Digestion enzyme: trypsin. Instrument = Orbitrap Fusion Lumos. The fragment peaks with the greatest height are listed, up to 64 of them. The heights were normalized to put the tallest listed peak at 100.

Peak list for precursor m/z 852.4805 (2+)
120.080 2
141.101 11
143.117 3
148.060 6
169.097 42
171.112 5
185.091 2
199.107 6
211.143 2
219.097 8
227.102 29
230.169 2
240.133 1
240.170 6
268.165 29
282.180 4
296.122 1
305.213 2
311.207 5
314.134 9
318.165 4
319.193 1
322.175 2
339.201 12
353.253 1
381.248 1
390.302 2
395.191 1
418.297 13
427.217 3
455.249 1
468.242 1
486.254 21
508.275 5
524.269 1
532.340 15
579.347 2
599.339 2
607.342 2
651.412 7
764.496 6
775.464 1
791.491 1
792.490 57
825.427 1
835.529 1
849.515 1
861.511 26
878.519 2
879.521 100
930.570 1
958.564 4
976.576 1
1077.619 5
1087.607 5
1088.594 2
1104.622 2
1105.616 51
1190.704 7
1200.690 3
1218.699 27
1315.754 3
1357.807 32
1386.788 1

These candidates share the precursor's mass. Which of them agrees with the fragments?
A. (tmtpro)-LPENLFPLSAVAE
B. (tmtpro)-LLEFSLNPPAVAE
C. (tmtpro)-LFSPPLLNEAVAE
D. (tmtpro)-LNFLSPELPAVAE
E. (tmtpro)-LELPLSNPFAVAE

D; (tmtpro)-LNFLSPELPAVAE.

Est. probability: 99%
Identified fragments:
* 120.080 = Imm-F
* 141.101 = internal PA-CO
* 143.117 = internal AV-CO
* 148.060 = y1
* 169.097 = internal PA
* 171.112 = internal AV
* 185.091 = internal SP
* 199.107 = internal PE-CO
* 211.143 = internal LP
* 219.097 = y2
* 227.102 = internal PE
* 268.165 = internal PAV
* 282.180 = internal LPA
* 296.122 = internal SPE-H2O
* 305.213 = intact tag
* 314.134 = internal SPE
* 318.165 = y3
* 339.201 = internal PAVA
* 381.248 = internal LPAV
* 390.302 = a1
* 418.297 = b1
* 427.217 = internal LSPE
* 468.242 = y5-H2O
* 486.254 = y5
* 508.275 = internal PELPA
* 532.340 = b2
* 599.339 = y6
* 607.342 = internal PELPAV
* 651.412 = a3
* 764.496 = a4
* 775.464 = b4-NH3
* 792.490 = b4
* 825.427 = y8
* 861.511 = b5-H2O
* 879.521 = b5
* 958.564 = b6-H2O
* 976.576 = b6
* 1077.619 = a7
* 1087.607 = b7-H2O
* 1088.594 = b7-NH3
* 1105.616 = b7
* 1190.704 = a8
* 1200.690 = b8-H2O
* 1218.699 = b8
* 1315.754 = b9
* 1386.788 = b10